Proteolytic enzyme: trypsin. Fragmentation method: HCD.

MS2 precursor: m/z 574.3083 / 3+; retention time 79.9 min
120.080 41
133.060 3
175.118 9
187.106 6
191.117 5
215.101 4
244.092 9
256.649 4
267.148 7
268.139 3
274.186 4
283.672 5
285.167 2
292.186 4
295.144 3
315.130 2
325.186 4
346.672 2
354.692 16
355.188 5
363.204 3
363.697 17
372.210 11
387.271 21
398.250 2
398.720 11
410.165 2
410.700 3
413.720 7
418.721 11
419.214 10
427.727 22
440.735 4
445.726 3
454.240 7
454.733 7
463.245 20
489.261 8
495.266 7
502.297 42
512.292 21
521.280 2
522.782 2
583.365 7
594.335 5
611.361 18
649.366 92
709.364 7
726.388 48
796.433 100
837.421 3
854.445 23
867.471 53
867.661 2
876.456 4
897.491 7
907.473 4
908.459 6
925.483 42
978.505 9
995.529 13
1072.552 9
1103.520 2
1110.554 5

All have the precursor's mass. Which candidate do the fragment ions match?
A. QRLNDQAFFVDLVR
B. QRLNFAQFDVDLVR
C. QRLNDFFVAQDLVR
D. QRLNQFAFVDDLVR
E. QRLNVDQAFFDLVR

Best fit: E

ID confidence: 0.99
Fragment matches: y1 = 175.118 | y2 = 274.186 | y3 = 387.271 | y4 = 502.297 | y5 = 649.366 | y5++ = 325.186 | y6 = 796.433 | y6++ = 398.720 | y7 = 867.471 | y8 = 995.529 | y9 = 1110.554 | b2 = 285.167 | b3 = 398.250 | b4 = 512.292 | b4++ = 256.649 | b5 = 611.361 | b6 = 726.388 | b6++ = 363.697 | b7 = 854.445 | b7++ = 427.727 | b8 = 925.483 | b8++ = 463.245 | b9 = 1072.552 | y8-NH3 = 978.505 | y8-H2O++ = 489.261 | b2-NH3 = 268.139 | b3-NH3++ = 191.117 | b4-NH3 = 495.266 | b5-NH3 = 594.335 | b6-NH3 = 709.364 | b6-H2O++ = 354.692 | b6-NH3++ = 355.188 | b7-NH3 = 837.421 | b7-H2O++ = 418.721 | b7-NH3++ = 419.214 | b8-H2O = 907.473 | b8-NH3 = 908.459 | b8-H2O++ = 454.240 | b8-NH3++ = 454.733 | a5 = 583.365 | a8 = 897.491 | internal VD-CO = 187.106 | internal VD = 215.101 | internal DQ = 244.092 | internal FF-CO = 267.148 | internal FF = 295.144 | internal DQA = 315.130 | F immonium = 120.080